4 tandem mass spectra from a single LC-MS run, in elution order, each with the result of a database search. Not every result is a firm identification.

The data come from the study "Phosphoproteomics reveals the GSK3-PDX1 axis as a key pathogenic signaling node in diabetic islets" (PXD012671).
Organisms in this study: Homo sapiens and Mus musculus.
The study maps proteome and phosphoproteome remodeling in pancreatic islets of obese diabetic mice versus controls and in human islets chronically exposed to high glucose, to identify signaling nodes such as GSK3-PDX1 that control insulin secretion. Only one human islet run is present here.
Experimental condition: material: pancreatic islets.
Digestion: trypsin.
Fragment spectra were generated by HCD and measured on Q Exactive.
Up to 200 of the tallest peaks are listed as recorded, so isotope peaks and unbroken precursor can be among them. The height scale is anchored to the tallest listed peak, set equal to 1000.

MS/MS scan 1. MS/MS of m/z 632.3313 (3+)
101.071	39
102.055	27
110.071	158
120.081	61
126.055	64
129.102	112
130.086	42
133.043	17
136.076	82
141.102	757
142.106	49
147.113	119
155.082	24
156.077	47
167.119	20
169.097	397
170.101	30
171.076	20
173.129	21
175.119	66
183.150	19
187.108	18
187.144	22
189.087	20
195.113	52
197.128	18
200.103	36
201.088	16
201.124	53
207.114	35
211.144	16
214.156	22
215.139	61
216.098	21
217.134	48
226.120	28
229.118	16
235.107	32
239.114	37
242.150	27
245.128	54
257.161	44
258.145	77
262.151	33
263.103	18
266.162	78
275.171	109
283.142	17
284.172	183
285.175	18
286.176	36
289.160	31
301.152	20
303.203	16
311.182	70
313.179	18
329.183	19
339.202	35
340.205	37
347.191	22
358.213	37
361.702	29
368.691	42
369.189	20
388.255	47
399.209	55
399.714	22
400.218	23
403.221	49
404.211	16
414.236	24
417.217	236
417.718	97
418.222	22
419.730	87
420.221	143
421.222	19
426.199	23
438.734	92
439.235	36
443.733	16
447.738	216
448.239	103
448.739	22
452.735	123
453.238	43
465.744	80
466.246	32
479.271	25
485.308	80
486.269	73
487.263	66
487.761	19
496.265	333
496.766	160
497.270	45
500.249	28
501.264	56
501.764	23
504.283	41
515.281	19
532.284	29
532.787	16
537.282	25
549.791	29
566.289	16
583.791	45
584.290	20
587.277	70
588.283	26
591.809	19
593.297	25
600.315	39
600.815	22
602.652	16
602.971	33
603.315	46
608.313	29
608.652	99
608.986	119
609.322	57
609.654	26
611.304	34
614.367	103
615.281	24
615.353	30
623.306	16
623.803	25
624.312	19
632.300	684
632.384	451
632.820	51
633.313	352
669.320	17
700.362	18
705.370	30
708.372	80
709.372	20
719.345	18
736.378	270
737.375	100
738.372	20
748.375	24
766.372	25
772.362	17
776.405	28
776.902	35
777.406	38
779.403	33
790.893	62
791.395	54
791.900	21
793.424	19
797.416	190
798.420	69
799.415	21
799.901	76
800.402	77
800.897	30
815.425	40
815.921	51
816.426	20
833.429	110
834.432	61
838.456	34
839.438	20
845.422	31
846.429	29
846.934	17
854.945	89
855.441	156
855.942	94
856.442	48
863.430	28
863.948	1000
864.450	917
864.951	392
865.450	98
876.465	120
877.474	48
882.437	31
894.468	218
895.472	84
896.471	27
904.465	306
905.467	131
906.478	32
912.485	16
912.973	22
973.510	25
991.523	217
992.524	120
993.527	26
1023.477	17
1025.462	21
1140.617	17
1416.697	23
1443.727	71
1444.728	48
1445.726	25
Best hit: APPGRPEAQPPPLSSEHK
ID confidence: 0.99
PTMs: none | Precursor error: +1.2 ppm | Share of listed intensity explained: 59% | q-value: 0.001 | Termini: one end was not made by the enzyme
Annotated peaks:
863.948,y16++
864.450,y16++ M+1
141.102,a2
169.097,b2
864.951,y16++ M+2
496.265,y9++
904.465,b9
894.468,y8
991.523,y9
447.738,y8++
797.416,y7
284.172,y2
496.766,y9++ M+1
110.071,imm H
855.441,y16-NH3++
905.467,b9 M+1
452.735,b9++
876.465,y8-H2O
992.524,y9 M+1
147.113,y1
608.986,y17+++ M+1
129.102,y1-H2O
448.239,y8++ M+1
608.652,y17+++
865.450,y16++ M+3
855.942,y16-NH3++ M+1
438.734,y8-H2O++
854.945,y16-H2O++
895.472,y8 M+1
266.162,y2-H2O
311.182,int. PGR
587.277,y5
798.420,y7 M+1
487.263,y9-H2O++
609.322,y17+++ M+2
501.264,b10++
399.209,y7++
201.124,int. LS
195.113,int. PP
815.921,y15++ M+1
142.106,a2 M+1
856.442,y16-NH3++ M+2
877.474,y8-H2O M+1
497.270,y9++ M+2
453.238,b9++ M+1
130.086,y1-NH3
815.425,y15++
101.071,imm Q
439.235,y8-H2O++ M+1
200.103,int. AQ
611.304,int. PPLSSE
779.403,y7-H2O
906.478,b9 M+2
705.370,b7
170.101,b2 M+1
549.791,b11++
608.313,int. PGRPEA
776.405,b8
500.249,y4
226.120,int. QP
896.471,y8 M+2
102.055,imm E
993.527,y9 M+2
609.654,y17+++ M+3
588.283,y5 M+1
537.282,int. PGRPE
479.271,b5
973.510,y9-H2O
155.082,int. PG
501.764,b10++ M+1
426.199,int. PEAQ
448.739,y8++ M+2
399.714,y7++ M+1
173.129,int. LS-CO
816.426,y15++ M+2
167.119,int. PP-CO
487.761,y9-H2O++ M+1
183.150,int. PL-CO
285.175,y2 M+1
700.362,y6
201.088,int. EA
443.733,b9-H2O++
211.144,int. PL

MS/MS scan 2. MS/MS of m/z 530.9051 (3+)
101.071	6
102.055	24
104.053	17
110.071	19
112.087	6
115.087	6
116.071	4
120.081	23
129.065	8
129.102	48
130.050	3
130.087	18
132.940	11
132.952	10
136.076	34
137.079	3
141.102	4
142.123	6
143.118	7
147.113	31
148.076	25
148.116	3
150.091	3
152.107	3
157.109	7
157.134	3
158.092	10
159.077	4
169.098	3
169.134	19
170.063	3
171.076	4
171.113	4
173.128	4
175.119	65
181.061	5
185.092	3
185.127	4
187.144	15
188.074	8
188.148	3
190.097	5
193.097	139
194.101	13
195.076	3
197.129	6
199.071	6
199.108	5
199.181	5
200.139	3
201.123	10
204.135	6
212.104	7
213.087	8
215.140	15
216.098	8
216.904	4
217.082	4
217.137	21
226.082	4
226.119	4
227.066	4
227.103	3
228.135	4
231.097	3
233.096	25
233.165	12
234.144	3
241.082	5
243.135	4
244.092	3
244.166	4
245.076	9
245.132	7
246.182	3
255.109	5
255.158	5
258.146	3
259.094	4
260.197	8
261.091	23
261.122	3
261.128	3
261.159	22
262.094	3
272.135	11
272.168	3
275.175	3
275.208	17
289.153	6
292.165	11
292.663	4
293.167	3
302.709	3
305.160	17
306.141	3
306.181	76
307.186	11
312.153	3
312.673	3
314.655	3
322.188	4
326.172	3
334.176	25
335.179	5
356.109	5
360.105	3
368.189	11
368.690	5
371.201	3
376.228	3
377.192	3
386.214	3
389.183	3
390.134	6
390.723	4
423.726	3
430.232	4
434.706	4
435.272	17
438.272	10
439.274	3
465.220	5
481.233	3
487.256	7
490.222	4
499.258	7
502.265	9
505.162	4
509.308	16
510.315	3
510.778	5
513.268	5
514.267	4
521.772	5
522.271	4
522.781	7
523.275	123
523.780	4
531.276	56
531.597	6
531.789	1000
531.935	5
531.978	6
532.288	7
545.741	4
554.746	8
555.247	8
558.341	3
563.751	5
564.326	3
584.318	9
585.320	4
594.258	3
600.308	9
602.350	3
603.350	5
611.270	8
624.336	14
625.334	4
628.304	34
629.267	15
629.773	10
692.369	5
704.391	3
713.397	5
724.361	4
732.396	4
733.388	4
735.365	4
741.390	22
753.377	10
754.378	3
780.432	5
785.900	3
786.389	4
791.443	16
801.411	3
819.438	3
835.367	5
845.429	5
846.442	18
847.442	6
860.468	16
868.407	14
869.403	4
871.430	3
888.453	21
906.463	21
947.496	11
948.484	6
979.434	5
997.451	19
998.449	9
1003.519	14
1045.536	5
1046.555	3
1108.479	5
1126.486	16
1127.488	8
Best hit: [Carbamidomethyl]-YLMEEDEDAYKK
ID confidence: 0.70
Annotated peaks:
193.097,a1
306.181,a2
129.102,y1-H2O
136.076,imm Y
147.113,y1
334.176,b2
102.055,imm E
997.451,y8
130.087,y1-NH3
275.208,y2
104.053,imm M
1126.486,y9
509.308,y4
629.267,y10++
868.407,y7
624.336,y5
194.101,a1 M+1
368.189,y6-H2O++
307.186,a2 M+1
629.773,y10++ M+1
438.272,y3
753.377,y6
998.449,y8 M+1
555.247,y9-H2O++ M+1
554.746,y9-H2O++
1127.488,y9 M+1
390.134,int. MEE
368.690,y6-H2O++ M+1
465.220,b3
335.179,b2 M+1
979.434,y8-H2O
1108.479,y9-H2O
255.158,y4++
563.751,y9++
869.403,y7 M+1
505.162,int. MEED
490.222,y8-H2O++
434.706,y7++
735.365,y6-H2O
625.334,y5 M+1
594.258,b4
137.079,imm Y M+1
377.192,y6++
510.315,y4 M+1
439.274,y3 M+1
360.105,int. DED
148.116,y1 M+1
754.378,y6 M+1
312.673,y5++

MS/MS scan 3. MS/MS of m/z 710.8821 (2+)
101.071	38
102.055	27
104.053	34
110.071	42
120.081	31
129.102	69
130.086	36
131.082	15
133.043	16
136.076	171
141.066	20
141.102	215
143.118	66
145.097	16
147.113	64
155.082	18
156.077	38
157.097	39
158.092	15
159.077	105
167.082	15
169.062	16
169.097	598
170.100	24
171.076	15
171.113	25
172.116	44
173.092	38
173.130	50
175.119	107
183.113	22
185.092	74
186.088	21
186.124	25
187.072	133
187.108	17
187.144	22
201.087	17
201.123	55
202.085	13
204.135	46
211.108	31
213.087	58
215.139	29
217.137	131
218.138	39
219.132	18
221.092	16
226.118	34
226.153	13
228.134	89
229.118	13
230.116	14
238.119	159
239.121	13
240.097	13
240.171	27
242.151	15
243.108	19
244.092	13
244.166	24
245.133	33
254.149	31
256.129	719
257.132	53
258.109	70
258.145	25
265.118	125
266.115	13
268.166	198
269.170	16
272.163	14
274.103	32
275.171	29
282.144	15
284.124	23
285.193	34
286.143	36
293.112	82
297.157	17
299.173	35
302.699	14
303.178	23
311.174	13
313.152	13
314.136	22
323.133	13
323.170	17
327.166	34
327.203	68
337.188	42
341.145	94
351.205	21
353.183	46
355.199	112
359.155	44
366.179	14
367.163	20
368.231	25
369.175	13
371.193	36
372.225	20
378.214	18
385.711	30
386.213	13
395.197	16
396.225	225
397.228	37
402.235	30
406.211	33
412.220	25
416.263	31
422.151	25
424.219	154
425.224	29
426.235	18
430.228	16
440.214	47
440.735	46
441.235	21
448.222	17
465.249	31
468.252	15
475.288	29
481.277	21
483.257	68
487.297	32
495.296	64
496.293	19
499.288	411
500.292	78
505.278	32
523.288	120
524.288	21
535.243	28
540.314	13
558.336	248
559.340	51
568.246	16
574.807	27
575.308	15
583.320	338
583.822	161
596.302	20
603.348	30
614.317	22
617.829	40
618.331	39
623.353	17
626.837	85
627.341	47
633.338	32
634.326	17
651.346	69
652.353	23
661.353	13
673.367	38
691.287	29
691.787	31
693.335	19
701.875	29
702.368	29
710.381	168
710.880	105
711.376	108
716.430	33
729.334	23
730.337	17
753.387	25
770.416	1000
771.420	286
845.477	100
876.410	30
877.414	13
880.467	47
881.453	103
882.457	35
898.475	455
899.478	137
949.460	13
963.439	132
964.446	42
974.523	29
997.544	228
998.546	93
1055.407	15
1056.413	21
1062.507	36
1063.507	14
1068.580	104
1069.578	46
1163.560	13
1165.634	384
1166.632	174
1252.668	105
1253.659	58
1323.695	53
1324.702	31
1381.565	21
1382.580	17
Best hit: PASPAVQPDAALQR
ID confidence: 0.99
PTMs: none | Precursor error: +1.8 ppm | Share of listed intensity explained: 69% | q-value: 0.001
Annotated peaks:
770.416,y7
256.129,b3
169.097,b2
898.475,y8
1165.634,y11
583.320,y11++
771.420,y7 M+1
558.336,y5
997.544,y9
396.225,a5
141.102,a2
268.166,int. PAV
1166.632,y11 M+1
583.822,y11++ M+1
238.119,b3-H2O
424.219,b5
899.478,y8 M+1
187.072,int. DA
523.288,b6
355.199,int. SPAV
711.376,p++ M+1
175.119,y1
710.880,p++
159.077,int. AS
1252.668,y12
1068.580,y10
881.453,y8-NH3
341.145,int. QPD
998.546,y9 M+1
228.134,a3
626.837,y12++
185.092,int. SP
258.109,int. DAA
651.346,b7
143.118,int. AV-CO
495.296,a6
213.087,int. PD
1323.695,y13
257.132,b3 M+1
559.340,y5 M+1
627.341,y12++ M+1
880.467,y8-H2O
440.214,int. VQPD
353.183,b4
1069.578,y10 M+1
440.735,y8-H2O++
617.829,y12-H2O++
618.331,y12-H2O++ M+1
157.097,int. SP-CO
101.071,imm Q
673.367,y6
397.228,a5 M+1
371.193,int. DAAL
299.173,int. AVQ
882.457,y8-NH3 M+1
327.166,int. ASPA
226.118,int. QP
406.211,b5-H2O
487.297,y4
505.278,b6-H2O
633.338,b7-H2O
1324.702,y13 M+1
416.263,y3
385.711,y7++
702.368,p-NH3++
425.224,b5 M+1
701.875,p-H2O++
574.807,y11-NH3++
171.113,int. AV
753.387,y7-NH3
170.100,b2 M+1
652.353,b7 M+1
303.178,y2
284.124,int. PDA
524.288,b6 M+1
441.235,y8-H2O++ M+1
596.302,int. PDAALQ
141.066,int. AS-H2O
634.326,b7-NH3
623.353,a7
269.170,int. PAV M+1
131.082,int. AS-CO
158.092,y1-NH3
242.151,int. LQ
575.308,y11-NH3++ M+1
167.082,int. SP-H2O
239.121,b3-H2O M+1
386.213,y7++ M+1

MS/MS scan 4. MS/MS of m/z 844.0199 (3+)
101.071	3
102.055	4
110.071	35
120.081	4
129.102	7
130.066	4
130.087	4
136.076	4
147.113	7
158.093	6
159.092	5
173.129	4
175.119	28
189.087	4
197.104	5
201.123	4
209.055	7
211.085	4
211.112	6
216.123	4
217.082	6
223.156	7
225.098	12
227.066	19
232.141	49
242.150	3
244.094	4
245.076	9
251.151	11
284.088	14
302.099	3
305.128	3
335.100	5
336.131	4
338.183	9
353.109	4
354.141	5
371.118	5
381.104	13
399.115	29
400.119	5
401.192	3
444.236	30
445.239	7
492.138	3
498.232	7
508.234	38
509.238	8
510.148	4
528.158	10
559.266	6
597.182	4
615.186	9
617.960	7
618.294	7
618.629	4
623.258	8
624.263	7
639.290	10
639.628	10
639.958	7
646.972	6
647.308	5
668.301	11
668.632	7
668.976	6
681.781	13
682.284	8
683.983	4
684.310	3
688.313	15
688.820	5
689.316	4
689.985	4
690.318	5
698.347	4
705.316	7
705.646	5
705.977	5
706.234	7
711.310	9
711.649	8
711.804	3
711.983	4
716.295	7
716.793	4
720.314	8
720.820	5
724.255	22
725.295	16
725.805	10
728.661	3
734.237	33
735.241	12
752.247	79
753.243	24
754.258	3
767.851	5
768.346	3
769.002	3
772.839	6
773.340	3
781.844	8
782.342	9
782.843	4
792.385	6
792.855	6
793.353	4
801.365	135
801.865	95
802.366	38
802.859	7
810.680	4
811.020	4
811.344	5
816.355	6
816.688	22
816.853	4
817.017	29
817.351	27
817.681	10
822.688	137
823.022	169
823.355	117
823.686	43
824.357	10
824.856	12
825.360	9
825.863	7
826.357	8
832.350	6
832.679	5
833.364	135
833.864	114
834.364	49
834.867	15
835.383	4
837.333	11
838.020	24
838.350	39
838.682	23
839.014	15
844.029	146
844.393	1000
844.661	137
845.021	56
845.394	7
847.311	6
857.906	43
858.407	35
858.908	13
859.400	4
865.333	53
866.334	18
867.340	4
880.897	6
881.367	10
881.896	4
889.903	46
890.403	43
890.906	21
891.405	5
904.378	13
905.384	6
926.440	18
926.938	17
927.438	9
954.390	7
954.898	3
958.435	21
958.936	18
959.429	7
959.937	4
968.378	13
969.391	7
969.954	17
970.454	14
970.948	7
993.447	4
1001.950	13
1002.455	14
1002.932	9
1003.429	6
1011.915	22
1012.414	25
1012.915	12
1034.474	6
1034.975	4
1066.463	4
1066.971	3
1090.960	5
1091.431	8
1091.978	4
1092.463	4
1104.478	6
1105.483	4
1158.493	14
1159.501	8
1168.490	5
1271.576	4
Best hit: EN[Ammonia-loss]GDESHLPERDSLSEEDWM[Oxidation]R
ID confidence: 0.50
Other possibilities: EN[Ammonia-loss]GDESHLPERDSLSEEDW[Oxidation]MR, 0.25
The doubt is over which residue is modified.
Annotated peaks (best match):
823.022,p-CH4SO+++ M+1
822.688,p-CH4SO+++
801.365,y13-CH4SO++
833.364,y13++
823.355,p-CH4SO+++ M+2
833.864,y13++ M+1
801.865,y13-CH4SO++ M+1
752.247,b7
865.333,b8
834.364,y13++ M+2
889.903,y14++
823.686,p-CH4SO+++ M+3
857.906,y14-CH4SO++
890.403,y14++ M+1
838.350,p-H2O+++ M+1
508.234,y3
802.366,y13-CH4SO++ M+2
858.407,y14-CH4SO++ M+1
110.071,imm H
734.237,b7-H2O
444.236,y3-CH4SO
399.115,b4
175.119,y1
817.351,y6-CH4SO
1012.414,b18++ M+1
838.020,p-H2O+++
838.682,p-H2O+++ M+2
724.255,a7
1011.915,b18++
890.906,y14++ M+2
958.435,y15++
227.066,b2
866.334,b8 M+1
926.440,y15-CH4SO++
958.936,y15++ M+1
926.938,y15-CH4SO++ M+1
969.954,y16-CH4SO++
725.295,b13++
834.867,y13++ M+3
839.014,p-H2O+++ M+3
688.313,y11-CH4SO++
284.088,b3
970.454,y16-CH4SO++ M+1
1002.455,y16++ M+1
858.908,y14-CH4SO++ M+2
381.104,b4-H2O
904.378,y7-CH4SO
1001.950,y16++
968.378,y7
681.781,b12++
1012.915,b18++ M+2
824.856,y13-NH3++
735.241,b7-H2O M+1
225.098,int. SH
837.333,a8
251.151,int. HL
528.158,b5
881.367,b16-NH3++
711.310,y11-H2O++
782.342,b14++ M+1
245.076,int. DE
338.183,int. SHL
927.438,y15-CH4SO++ M+2
825.360,y13-NH3++ M+1
615.186,b6
509.238,y3 M+1
720.314,y11++
682.284,b12++ M+1
623.258,y4
781.844,b14++
1091.431,b10
825.863,y13-NH3++ M+2
959.429,y15++ M+2
223.156,int. HL-CO
498.232,int. PERD
954.390,b17++
970.948,y16-CH4SO++ M+2
716.295,b13-H2O++
445.239,y3-CH4SO M+1
209.055,b2-H2O
559.266,y4-CH4SO
217.082,int. ES
772.839,b14-H2O++
905.384,y7-CH4SO M+1
1034.474,y17-CH4SO++
880.897,y14-H2O++
816.355,b15-H2O++
158.093,y1-NH3
197.104,int. SH-CO
891.405,y14++ M+3
720.820,y11++ M+1
371.118,a4
1168.490,y9
159.092,imm W
400.119,b4 M+1
354.141,int. ESH
688.820,y11-CH4SO++ M+1
336.131,int. ESH-H2O
201.123,int. SL
510.148,b5-H2O
597.182,b6-H2O
867.340,b8 M+2
698.347,int. PERDSL
1066.463,y17++
689.316,y11-CH4SO++ M+2
1034.975,y17-CH4SO++ M+1
102.055,a1
716.793,b13-H2O++ M+1
782.843,b14++ M+2
173.129,int. SL-CO
816.853,b15-H2O++ M+1
959.937,y15++ M+3
189.087,int. ES-CO
1066.971,y17++ M+1
302.099,int. GDE
954.898,b17++ M+1
305.128,y2-NH3
773.340,b14-H2O++ M+1